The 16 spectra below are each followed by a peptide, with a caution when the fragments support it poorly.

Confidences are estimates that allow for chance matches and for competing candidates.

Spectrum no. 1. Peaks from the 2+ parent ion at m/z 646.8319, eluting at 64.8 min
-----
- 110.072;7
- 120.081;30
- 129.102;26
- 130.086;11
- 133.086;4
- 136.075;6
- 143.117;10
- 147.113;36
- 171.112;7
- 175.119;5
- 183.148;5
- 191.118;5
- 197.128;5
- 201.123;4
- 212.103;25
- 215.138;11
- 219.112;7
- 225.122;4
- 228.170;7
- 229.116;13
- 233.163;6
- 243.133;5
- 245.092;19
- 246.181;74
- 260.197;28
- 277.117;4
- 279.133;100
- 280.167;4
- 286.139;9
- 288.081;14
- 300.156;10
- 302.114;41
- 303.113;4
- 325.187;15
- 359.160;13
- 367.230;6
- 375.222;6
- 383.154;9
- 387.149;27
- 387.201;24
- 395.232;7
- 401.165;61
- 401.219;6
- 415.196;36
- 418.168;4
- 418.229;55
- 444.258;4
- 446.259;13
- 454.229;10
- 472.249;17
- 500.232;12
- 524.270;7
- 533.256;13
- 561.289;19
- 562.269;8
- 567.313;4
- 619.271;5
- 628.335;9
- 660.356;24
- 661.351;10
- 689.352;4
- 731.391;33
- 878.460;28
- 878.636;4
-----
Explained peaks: 147.113: y1, 260.197: y2, 375.222: y3, 446.259: y4, 561.289: y5, 660.356: y6, 731.391: y7, 878.460: y8, 245.092: b2, 302.114: b3, 415.196: b4, 562.269: b5, 129.102: y1-18, 130.086: y1-17, 387.201: a4, 286.139: AVD internal, 300.156: ADL internal, 401.165: VDAD internal, 120.081: imm. F
Call: FN(-nh3)GLFAVDADLK [75%]

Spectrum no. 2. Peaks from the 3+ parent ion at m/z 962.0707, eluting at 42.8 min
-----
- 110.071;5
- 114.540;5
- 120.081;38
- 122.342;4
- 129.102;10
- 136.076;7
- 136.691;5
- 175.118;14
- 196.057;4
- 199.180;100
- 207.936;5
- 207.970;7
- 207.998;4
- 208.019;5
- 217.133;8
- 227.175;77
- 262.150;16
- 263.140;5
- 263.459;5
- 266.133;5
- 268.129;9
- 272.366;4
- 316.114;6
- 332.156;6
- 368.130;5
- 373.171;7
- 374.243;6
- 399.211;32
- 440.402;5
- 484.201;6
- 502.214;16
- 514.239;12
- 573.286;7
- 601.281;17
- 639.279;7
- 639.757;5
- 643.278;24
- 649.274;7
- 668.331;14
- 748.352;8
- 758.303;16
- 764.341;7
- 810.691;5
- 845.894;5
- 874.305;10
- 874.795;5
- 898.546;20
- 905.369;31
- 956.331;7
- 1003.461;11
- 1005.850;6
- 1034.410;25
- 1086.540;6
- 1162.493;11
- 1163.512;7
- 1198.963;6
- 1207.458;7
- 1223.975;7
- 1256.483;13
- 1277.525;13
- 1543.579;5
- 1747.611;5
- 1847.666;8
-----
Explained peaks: 175.118: y1, 262.150: y2, 399.211: y3, 514.239: y4, 643.278: y5, 758.303: y6, 905.369: y7, 1034.410: y8, 1162.493: y9, 1277.525: y10, 639.279: y10^2, 1543.579: y12, 1747.611: y14, 874.305: y14^2, 1207.458: y20^2, 227.175: b2, 374.243: b3, 1198.963: y20-17^2, 199.180: a2, 263.140: VY internal, 373.171: DKE internal, 502.214: PSTSE internal, 601.281: PSTSEV internal, 110.071: imm. H, 120.081: imm. F, 136.076: imm. Y
Call: IIFPSTSEVYGM(ox)C(triox)DDKEFDEDHSR [85%]
Elemental formula: C121H178N30O48S2
Monoisotopic mass: 2883.1851 Da

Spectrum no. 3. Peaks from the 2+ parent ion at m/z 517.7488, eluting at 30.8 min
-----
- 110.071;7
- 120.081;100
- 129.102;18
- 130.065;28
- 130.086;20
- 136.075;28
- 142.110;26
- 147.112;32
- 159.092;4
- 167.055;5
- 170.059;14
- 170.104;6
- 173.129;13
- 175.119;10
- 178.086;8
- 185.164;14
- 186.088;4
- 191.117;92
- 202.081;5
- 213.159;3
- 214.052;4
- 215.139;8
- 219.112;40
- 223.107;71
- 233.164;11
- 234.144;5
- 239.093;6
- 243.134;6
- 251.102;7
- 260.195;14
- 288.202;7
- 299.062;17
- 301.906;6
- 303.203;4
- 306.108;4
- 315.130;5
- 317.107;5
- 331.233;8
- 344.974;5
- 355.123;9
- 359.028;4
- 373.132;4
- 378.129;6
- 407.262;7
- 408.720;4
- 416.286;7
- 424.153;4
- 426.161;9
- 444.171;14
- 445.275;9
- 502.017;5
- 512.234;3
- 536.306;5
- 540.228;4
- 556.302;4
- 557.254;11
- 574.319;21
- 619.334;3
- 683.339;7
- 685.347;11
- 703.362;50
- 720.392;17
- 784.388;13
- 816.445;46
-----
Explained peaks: 147.112: y1, 260.195: y2, 407.262: y3, 536.306: y4, 683.339: y5, 784.388: y6, 251.102: b2, 129.102: y1-18, 130.086: y1-17, 720.392: y6-64, 223.107: a2, 378.129: TM(ox)E internal, 424.153: M(ox)EF internal, 120.081: imm. F, 136.075: imm. Y
Call: SYTM(ox)EFLK [95%]
Elemental formula: C47H71N9O15S
Monoisotopic mass: 1033.4790 Da

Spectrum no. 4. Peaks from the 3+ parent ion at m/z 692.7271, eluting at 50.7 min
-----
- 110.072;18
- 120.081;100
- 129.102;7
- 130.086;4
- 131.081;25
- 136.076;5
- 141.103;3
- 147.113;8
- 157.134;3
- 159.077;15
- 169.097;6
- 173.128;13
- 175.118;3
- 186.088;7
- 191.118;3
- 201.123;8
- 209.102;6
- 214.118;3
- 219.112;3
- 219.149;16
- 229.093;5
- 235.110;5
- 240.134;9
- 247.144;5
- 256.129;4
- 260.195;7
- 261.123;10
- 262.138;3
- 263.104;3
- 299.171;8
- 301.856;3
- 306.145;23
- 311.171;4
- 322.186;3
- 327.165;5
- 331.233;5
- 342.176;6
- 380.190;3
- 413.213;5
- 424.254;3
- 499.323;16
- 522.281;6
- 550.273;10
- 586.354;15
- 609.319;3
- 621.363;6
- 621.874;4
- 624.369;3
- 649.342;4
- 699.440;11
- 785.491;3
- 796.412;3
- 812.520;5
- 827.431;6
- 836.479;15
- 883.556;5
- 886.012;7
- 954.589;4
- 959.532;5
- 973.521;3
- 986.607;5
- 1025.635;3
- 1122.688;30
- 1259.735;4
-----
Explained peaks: 147.113: y1, 260.195: y2, 331.233: y3, 499.323: y5, 586.354: y6, 699.440: y7, 812.520: y8, 883.556: y9, 954.589: y10, 1025.635: y11, 1122.688: y12, 1259.735: y13, 836.479: y17^2, 886.012: y18^2, 159.077: b2, 306.145: b3, 129.102: y1-18, 130.086: y1-17, 621.363: y13-18^2, 131.081: a2, 141.103: PA-28 internal, 169.097: PA internal, 173.128: IS-28 internal, 191.118: AF-28 internal, 201.123: IS internal, 209.102: AH internal, 214.118: VN internal, 219.112: AF internal, 219.149: FV-28 internal, 229.093: NN internal, 240.134: PAA internal, 247.144: FV internal, 256.129: SPA internal, 299.171: NLA internal, 311.171: PAAA internal, 322.186: LAH internal, 327.165: SPAA internal, 342.176: NNL internal, 413.213: NNLA internal, 424.254: PAAAI internal, 110.072: imm. H, 120.081: imm. F
Call: SAFVNNLAHPAAAIISPAALK [99%]
Elemental formula: C95H154N26O26
Monoisotopic mass: 2075.1528 Da

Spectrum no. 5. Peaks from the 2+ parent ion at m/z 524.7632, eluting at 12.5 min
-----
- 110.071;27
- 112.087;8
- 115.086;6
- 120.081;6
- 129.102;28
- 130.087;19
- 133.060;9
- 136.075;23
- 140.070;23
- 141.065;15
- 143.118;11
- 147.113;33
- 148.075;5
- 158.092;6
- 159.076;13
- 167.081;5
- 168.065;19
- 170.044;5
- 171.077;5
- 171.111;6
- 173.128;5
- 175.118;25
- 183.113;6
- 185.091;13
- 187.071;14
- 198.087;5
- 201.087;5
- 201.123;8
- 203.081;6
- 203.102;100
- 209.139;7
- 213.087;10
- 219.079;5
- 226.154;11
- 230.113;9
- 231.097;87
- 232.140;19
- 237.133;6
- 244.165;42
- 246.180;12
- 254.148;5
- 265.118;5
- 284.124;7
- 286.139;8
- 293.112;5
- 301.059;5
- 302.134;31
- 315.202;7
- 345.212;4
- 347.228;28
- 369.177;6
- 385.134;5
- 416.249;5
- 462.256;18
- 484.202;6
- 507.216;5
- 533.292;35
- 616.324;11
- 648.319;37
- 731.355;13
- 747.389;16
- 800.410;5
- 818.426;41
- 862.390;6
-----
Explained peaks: 147.113: y1, 246.180: y2, 347.228: y3, 462.256: y4, 533.292: y5, 648.319: y6, 747.389: y7, 818.426: y8, 231.097: b2, 302.134: b3, 129.102: y1-18, 130.087: y1-17, 800.410: y8-18, 213.087: b2-18, 284.124: b3-18, 203.102: a2, 143.118: AV-28 internal, 159.076: DA-28 internal, 171.111: AV internal, 173.128: TV-28 internal, 183.113: TV-18 internal, 187.071: DA internal, 201.087: EA internal, 201.123: TV internal, 286.139: AVD internal
Call: TEAVDAN(deam)TVK [99%]
Elemental formula: C43H73N11O19
Monoisotopic mass: 1047.5084 Da

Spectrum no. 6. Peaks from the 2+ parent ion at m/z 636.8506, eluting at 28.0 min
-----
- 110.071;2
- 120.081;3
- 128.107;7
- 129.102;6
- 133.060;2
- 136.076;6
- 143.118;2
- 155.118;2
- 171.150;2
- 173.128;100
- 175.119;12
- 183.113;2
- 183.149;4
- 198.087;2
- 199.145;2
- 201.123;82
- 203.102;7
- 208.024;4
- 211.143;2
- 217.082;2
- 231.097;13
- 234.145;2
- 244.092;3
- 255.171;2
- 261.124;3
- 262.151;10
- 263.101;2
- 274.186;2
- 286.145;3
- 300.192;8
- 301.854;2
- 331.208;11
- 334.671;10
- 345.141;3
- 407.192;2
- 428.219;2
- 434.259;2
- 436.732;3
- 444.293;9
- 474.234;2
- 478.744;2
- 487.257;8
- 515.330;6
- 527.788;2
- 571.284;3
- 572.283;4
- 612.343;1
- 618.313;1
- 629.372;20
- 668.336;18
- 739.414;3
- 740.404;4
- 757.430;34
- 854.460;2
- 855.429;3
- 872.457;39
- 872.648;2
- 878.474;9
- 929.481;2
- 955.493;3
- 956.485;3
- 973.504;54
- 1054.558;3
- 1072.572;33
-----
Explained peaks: 175.119: y1, 274.186: y2, 331.208: y3, 444.293: y4, 515.330: y5, 629.372: y6, 757.430: y7, 872.457: y8, 436.732: y8^2, 973.504: y9, 487.257: y9^2, 1072.572: y10, 201.123: b2, 300.192: b3, 612.343: y6-17, 740.404: y7-17, 855.429: y8-17, 428.219: y8-17^2, 955.493: y9-18, 956.485: y9-17, 478.744: y9-17^2, 1054.558: y10-18, 527.788: y10-18^2, 183.113: b2-18, 173.128: a2, 171.150: VV-28 internal, 199.145: VV internal, 217.082: TN(deam) internal, 244.092: N(deam)Q internal, 345.141: TN(deam)Q internal
Call: TVVTN(deam)QNALGVR [99%]
Elemental formula: C53H93N17O19
Monoisotopic mass: 1271.6834 Da

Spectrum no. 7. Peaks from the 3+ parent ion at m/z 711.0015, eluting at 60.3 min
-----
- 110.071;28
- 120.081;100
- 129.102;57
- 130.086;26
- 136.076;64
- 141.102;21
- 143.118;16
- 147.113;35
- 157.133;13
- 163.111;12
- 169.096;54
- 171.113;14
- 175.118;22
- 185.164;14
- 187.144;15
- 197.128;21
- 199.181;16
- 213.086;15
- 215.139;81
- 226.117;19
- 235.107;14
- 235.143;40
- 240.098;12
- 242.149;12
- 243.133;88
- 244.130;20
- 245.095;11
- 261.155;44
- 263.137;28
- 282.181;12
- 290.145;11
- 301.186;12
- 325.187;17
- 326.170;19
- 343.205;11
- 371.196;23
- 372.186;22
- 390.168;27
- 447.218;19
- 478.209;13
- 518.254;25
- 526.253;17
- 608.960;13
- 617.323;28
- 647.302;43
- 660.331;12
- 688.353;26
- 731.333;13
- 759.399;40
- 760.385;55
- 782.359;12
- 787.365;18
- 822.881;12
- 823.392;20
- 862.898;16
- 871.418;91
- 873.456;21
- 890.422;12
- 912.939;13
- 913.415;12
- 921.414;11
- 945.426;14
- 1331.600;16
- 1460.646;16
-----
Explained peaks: 147.113: y1, 261.155: y2, 518.254: y4, 647.302: y5, 760.385: y6, 873.456: y7, 1331.600: y11, 1460.646: y12, 787.365: y13^2, 822.881: y14^2, 871.418: y15^2, 243.133: b2, 390.168: b3, 129.102: y1-18, 130.086: y1-17, 244.130: y2-17, 372.186: y3-17, 862.898: y15-17^2, 326.170: b3-64, 215.139: a2, 141.102: PA-28 internal, 169.096: PA internal, 235.107: FS internal, 245.095: M(ox)P internal, 282.181: PAL internal, 120.081: imm. F
Call: LEM(ox)PALEDFSSLLEEQNK plus a sodium ion in place of a proton (+21.982 Da), site not determined [90%]

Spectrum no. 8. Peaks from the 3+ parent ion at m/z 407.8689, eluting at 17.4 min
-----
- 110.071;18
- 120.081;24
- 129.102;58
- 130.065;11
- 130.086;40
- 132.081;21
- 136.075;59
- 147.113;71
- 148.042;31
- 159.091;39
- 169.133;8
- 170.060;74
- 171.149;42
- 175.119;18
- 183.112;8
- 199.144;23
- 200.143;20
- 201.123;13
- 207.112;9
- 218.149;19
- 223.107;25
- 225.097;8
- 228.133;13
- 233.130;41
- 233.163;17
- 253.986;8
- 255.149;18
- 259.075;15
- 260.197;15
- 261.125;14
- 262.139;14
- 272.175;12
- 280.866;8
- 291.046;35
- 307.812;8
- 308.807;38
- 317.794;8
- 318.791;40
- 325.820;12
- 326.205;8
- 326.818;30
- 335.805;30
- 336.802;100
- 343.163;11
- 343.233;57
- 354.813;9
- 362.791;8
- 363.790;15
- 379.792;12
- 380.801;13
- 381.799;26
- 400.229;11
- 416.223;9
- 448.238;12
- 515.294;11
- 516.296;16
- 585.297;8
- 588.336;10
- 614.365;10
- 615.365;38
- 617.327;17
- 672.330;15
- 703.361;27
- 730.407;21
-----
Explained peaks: 147.113: y1, 218.149: y2, 448.238: y4, 585.297: y5, 672.330: y6, 129.102: y1-18, 130.086: y1-17, 201.123: y2-17, 272.175: a2, 110.071: imm. H, 136.075: imm. Y, 159.091: imm. W
Call: WISYSHTEAK [50%]; else WLSYSHTEAK [50%]
The sequence fits with Ile and with Leu.

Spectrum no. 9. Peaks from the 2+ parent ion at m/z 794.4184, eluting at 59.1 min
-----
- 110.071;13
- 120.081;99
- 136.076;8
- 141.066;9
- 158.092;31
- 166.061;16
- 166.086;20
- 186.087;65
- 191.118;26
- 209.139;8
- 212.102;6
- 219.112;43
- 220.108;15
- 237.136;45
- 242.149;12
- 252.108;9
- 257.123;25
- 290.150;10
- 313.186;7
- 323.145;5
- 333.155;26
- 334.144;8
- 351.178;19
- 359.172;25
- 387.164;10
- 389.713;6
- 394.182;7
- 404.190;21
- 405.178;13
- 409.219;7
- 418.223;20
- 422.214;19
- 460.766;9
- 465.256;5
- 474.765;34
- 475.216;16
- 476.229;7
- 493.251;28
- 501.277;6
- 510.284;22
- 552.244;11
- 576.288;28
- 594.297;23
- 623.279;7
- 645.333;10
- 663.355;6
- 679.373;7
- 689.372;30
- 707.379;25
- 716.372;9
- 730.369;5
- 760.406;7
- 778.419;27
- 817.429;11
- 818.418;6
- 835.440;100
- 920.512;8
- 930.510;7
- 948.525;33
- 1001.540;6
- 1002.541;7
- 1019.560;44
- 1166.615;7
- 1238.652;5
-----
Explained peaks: 166.086: y1, 237.136: b2, 351.178: b3, 422.214: b4, 493.251: b5, 594.297: b6, 707.379: b7, 778.419: b8, 389.713: b8^2, 835.440: b9, 418.223: b9^2, 948.525: b10, 474.765: b10^2, 1019.560: b11, 510.284: b11^2, 219.112: y2-18, 333.155: y3-18, 404.190: y4-18, 405.178: y4-17, 552.244: y5-17, 623.279: y6-17, 476.229: b5-17, 576.288: b6-18, 689.372: b7-18, 760.406: b8-18, 817.429: b9-18, 818.418: b9-17, 409.219: b9-18^2, 930.510: b10-18, 1002.541: b11-17, 501.277: b11-18^2, 209.139: a2, 465.256: a5, 158.092: NA-28 internal, 186.087: NA internal, 242.149: IAG internal, 252.108: HN internal, 257.123: NAA internal, 290.150: AFA internal, 313.186: AGIA internal, 323.145: HNA internal, 394.182: HNAA internal, 110.071: imm. H, 120.081: imm. F
Call: VHNAATIAGIAFANAF [99%]
Elemental formula: C73H110N20O20
Monoisotopic mass: 1586.8205 Da

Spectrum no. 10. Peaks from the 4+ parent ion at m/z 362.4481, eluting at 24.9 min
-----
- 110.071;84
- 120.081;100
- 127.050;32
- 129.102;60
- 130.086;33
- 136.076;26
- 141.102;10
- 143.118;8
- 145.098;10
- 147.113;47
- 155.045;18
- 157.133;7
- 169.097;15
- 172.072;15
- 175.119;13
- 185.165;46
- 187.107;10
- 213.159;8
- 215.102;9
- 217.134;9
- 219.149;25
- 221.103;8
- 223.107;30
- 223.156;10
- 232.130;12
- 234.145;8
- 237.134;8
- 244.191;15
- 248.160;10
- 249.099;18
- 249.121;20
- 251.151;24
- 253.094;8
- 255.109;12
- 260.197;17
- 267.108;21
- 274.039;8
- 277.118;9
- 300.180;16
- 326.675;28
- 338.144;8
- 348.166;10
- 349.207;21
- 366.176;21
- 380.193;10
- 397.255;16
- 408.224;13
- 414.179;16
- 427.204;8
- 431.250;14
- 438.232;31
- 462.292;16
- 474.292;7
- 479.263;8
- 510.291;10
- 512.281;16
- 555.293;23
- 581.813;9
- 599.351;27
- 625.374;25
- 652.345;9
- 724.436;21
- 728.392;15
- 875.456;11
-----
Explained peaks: 147.113: y1, 260.197: y2, 397.255: y3, 512.281: y4, 724.436: y6, 431.250: y7^2, 581.813: y10^2, 129.102: y1-18, 130.086: y1-17, 143.118: a2, 338.144: AEH internal, 348.166: EHV-18 internal, 366.176: EHV internal, 479.263: EHVI internal, 110.071: imm. H
Call: IGNTAEHVIDHLK [99%]
Elemental formula: C63H103N19O20
Monoisotopic mass: 1445.7627 Da

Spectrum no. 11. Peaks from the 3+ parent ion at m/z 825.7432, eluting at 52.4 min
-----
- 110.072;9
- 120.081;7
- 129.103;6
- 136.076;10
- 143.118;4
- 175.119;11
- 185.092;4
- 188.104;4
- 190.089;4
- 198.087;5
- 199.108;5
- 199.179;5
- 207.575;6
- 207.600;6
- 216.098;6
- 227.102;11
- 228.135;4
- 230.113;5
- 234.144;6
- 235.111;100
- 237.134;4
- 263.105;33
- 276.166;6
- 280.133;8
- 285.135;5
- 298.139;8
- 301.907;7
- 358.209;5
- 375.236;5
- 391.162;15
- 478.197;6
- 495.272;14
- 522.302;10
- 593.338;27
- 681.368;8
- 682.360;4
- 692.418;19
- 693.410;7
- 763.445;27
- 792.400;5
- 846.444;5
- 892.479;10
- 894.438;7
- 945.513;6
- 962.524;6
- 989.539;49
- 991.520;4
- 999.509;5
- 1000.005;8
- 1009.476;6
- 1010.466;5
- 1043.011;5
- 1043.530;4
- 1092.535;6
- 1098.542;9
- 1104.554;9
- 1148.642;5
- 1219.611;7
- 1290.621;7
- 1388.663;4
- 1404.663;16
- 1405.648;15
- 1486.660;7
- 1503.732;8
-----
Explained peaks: 175.119: y1, 276.166: y2, 375.236: y3, 522.302: y4, 593.338: y5, 692.418: y6, 763.445: y7, 892.479: y8, 989.539: y9, 495.272: y9^2, 1104.554: y10, 1219.611: y11, 1290.621: y12, 1404.663: y13, 1503.732: y14, 894.438: y16^2, 999.509: y18^2, 1043.011: y19^2, 263.105: b2, 391.162: b3, 478.197: b4, 1486.660: b13, 358.209: y3-17, 1098.542: y20-17^2, 235.111: a2, 185.092: SP internal, 188.104: QS-28 internal, 198.087: QS-18 internal, 199.108: PE-28 internal, 216.098: QS internal, 227.102: PE internal, 228.135: VQ internal, 237.134: HV internal, 285.135: FH internal, 298.139: PEA internal, 110.072: imm. H, 120.081: imm. F, 1000.005: y18^2 isotope
Call: M(diox)VQSPIFHVNADDPEAVAFVTR [90%]
Elemental formula: C109H167N29O35S
Monoisotopic mass: 2474.1900 Da

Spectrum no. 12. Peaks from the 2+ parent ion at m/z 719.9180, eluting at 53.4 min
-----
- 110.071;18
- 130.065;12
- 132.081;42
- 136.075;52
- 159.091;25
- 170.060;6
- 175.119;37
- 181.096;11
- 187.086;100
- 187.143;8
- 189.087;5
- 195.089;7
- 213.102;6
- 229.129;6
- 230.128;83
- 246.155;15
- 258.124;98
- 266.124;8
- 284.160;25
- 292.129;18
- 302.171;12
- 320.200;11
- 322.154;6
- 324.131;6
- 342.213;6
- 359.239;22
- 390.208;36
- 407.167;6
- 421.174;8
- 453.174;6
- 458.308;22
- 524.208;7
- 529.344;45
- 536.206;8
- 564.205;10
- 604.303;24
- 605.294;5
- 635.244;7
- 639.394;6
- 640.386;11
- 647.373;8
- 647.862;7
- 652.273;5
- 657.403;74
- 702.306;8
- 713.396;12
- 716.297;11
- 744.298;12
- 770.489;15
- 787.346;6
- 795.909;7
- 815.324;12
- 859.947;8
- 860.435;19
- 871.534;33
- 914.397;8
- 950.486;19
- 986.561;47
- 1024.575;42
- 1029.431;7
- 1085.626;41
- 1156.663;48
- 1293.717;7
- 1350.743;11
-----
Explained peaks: 175.119: y1, 246.155: y2, 359.239: y3, 713.396: y6, 1024.575: y9, 189.087: b2, 302.171: b3, 229.129: y2-17, 342.213: y3-17, 284.160: b3-18
Call: TSLLPLTPEQLAR [90%]
Elemental formula: C64H111N17O20
Monoisotopic mass: 1437.8191 Da

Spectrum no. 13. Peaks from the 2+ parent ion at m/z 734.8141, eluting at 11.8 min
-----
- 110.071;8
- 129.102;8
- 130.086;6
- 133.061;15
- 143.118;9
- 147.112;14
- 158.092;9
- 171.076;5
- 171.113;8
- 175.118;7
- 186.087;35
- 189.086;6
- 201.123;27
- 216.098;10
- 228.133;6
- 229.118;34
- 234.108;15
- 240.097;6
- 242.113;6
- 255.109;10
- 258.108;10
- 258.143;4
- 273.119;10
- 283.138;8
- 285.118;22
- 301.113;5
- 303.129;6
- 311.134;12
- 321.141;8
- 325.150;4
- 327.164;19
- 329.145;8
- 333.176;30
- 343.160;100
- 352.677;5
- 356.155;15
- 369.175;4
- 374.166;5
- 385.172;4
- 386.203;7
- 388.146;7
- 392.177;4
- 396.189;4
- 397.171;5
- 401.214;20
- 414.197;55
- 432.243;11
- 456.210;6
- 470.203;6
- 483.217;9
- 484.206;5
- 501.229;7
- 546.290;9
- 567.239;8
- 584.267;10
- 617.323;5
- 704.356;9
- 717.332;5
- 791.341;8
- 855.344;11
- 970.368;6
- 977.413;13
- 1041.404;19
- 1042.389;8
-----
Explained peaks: 175.118: y1, 401.214: y3, 704.356: y5, 855.344: y6, 970.368: y7, 1041.404: y8, 258.108: b3, 329.145: b4, 158.092: y1-17, 791.341: y6-64, 977.413: y8-64, 240.097: b3-18, 311.134: b4-18
Call: EGAAVADC(triox)M(ox)RPER [40%]

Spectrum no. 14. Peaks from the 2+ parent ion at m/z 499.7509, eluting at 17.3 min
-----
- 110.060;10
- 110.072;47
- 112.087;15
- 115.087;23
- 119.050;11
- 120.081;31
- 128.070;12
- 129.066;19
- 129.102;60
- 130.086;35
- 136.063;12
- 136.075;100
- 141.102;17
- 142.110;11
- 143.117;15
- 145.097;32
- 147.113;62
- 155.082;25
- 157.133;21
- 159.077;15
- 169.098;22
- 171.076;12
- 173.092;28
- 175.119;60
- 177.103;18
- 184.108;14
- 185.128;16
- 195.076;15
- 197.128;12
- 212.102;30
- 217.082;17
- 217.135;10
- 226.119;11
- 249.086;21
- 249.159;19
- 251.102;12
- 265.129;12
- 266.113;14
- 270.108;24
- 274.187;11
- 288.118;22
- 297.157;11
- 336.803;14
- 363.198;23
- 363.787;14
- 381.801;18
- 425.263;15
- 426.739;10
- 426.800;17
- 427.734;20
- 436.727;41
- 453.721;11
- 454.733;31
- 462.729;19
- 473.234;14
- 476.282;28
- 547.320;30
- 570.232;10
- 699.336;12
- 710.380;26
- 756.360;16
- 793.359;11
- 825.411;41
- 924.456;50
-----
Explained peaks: 175.119: y1, 363.198: y3, 476.282: y4, 547.320: y5, 710.380: y6, 825.411: y7, 173.092: b2, 288.118: b3, 155.082: b2-18, 270.108: b3-18, 145.097: a2, 112.087: imm. R-17, 136.075: imm. Y
Call: ATDYALSTR via the M+1 peak [99%]
Elemental formula: C42H68N12O16
Monoisotopic mass: 996.4876 Da

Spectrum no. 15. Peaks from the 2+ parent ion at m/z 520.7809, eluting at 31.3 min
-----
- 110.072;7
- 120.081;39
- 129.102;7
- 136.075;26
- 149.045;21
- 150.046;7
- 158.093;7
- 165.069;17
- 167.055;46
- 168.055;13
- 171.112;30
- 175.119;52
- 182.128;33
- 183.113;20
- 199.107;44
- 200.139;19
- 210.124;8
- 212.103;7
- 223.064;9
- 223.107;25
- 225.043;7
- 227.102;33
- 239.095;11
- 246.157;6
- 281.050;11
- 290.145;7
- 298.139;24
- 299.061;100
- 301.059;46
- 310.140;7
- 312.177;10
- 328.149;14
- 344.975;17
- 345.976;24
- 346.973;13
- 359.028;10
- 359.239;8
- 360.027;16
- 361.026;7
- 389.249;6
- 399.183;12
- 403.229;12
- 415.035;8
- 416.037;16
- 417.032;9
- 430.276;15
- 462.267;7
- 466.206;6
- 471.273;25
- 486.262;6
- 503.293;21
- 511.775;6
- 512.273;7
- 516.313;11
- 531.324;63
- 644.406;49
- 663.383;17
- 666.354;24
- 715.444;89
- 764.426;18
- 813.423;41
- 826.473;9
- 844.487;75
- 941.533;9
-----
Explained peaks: 175.119: y1, 389.249: y3, 503.293: y4, 666.354: y5, 813.423: y6, 158.093: y1-17, 486.262: y4-17, 210.124: b2-18, 200.139: a2, 511.775: precursor-18^2, 120.081: imm. F, 136.075: imm. Y, 512.273: precursor-18^2 isotope
Call: QVFYNLTR [99%]
Elemental formula: C48H73N13O13
Monoisotopic mass: 1039.5451 Da

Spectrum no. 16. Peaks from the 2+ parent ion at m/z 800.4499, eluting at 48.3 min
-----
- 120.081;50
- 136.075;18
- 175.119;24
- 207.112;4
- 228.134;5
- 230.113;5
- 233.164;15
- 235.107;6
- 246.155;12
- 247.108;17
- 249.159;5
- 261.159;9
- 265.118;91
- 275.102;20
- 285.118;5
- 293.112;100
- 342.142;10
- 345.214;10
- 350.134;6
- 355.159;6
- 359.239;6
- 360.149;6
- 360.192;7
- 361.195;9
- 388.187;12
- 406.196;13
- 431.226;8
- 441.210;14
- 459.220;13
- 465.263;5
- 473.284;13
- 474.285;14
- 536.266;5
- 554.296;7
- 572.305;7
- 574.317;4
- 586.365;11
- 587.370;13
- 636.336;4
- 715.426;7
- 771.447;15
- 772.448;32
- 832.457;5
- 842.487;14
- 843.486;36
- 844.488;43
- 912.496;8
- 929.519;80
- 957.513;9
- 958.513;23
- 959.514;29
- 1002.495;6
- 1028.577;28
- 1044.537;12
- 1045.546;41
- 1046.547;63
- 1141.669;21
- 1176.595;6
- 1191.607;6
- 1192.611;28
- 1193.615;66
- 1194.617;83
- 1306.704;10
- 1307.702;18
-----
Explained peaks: 175.119: y1, 636.336: y5, 832.457: y7, 929.519: y8, 465.263: y8^2, 1028.577: y9, 1141.669: y10, 360.149: b5, 459.220: b6, 572.305: b7, 912.496: y8-17, 285.118: b4-18, 342.142: b5-18, 441.210: b6-18, 554.296: b7-18, 431.226: a6, 136.075: imm. Y
Call: SGSAGVIVPPVGYLQR [90%]
Elemental formula: C72H118N20O21
Monoisotopic mass: 1598.8780 Da

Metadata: Digestion: trypsin. Measured on Q Exactive (HCD).